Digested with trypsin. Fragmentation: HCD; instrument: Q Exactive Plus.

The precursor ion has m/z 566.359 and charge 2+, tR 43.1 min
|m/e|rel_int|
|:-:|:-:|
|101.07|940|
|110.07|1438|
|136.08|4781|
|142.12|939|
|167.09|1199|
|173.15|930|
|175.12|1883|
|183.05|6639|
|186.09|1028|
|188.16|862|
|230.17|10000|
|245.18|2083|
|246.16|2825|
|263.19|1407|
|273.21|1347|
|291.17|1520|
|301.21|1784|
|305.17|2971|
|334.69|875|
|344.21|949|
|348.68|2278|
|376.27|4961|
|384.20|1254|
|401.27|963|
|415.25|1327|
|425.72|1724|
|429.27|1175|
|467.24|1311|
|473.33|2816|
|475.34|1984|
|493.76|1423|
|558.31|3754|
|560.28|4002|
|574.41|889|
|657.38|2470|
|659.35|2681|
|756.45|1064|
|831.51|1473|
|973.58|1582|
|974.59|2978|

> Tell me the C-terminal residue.
K, that is, lysine.

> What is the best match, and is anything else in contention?
(tmt)-AGAEVVK(tmt)
How sure: very strong

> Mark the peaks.
230.17 = cleaved tag, 273.21 = a1+, 301.21 = b1+, 376.27 = y1+, 401.27 = a3+, 429.27 = b3+, 475.34 = y2+, 558.31 = b4+, 574.41 = y3+, 657.38 = b5+, 756.45 = b6+, 831.51 = y6+

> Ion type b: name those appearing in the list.
b1, b3, b4, b5 and b6.

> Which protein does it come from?
Tyrosine--tRNA ligase, cytoplasmic (Yars1, Q91WQ3), residues 148 to 154.